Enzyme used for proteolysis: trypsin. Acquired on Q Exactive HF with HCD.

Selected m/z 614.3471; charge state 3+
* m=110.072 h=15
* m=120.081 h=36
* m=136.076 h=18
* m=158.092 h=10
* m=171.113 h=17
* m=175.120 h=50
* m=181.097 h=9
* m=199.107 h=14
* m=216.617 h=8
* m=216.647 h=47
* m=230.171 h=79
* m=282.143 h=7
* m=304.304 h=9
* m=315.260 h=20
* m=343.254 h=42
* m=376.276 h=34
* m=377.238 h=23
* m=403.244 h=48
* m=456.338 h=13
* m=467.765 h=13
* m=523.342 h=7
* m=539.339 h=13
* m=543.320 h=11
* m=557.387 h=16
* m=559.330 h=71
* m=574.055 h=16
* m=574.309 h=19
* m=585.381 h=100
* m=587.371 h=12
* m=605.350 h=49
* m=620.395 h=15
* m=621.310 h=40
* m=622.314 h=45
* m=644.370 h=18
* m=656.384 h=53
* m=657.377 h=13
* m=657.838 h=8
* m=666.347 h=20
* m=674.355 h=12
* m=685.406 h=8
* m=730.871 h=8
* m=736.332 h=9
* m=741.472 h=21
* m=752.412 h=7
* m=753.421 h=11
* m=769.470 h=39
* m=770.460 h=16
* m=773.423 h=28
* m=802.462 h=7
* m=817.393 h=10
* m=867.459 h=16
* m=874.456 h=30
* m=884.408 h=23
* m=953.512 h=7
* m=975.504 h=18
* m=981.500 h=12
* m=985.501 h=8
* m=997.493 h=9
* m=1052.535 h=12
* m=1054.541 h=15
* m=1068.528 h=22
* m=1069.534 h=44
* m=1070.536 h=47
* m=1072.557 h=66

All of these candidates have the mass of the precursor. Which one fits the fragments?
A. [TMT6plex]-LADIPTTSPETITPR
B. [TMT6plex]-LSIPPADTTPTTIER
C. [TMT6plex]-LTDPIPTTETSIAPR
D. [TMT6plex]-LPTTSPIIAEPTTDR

Select C ([TMT6plex]-LTDPIPTTETSIAPR). How many b and y ions does each candidate match? 2 for A, 2 for B, 11 for C and 2 for D.

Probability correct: 0.99
Matched peaks:
175.120  y1
543.320  y5
644.370  y6
773.423  y7
874.456  y8
975.504  y9
1072.557  y10
343.254  b1
559.330  b3
656.384  b4
769.470  b5
158.092  y1-NH3
1054.541  y10-H2O
315.260  a1
741.472  a5
230.171  tag ion
Likely also present: [TMT6plex]-LFDFNNAR/2 at m/z 613.33, with b3 605.350, y5 621.310, y6 736.332, b4 752.412